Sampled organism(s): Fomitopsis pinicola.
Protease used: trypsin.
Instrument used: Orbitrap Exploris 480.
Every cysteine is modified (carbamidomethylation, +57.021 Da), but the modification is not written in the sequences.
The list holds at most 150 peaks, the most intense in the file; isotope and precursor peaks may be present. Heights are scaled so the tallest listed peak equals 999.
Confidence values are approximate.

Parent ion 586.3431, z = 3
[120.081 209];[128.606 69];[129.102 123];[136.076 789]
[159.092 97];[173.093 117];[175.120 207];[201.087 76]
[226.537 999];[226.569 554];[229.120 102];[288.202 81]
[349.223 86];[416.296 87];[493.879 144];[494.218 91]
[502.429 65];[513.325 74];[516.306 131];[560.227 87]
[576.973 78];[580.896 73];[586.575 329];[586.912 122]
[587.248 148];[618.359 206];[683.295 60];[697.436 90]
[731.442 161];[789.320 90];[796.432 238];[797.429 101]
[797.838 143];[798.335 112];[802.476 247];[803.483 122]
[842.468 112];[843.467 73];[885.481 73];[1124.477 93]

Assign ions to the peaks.
802.48 -> y(7) | 175.12 -> y(1) | 618.36 -> y(5) | 731.44 -> y(6) | 803.48 -> y(7) M+1 | 173.09 -> a(2) | 842.47 -> b(8) | 416.30 -> y(3) | 288.20 -> y(2) | 201.09 -> b(2) | 513.33 -> y(4)-H2O | 843.47 -> b(8) M+1

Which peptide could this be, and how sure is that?
AETALKDILALSDKLR
Est. probability: 0.99

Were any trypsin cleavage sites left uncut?
2; cleavage was missed after K6 and K14.

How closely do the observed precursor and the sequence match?
From the calculated m/z, 586.3438, an error of -1.1 ppm follows.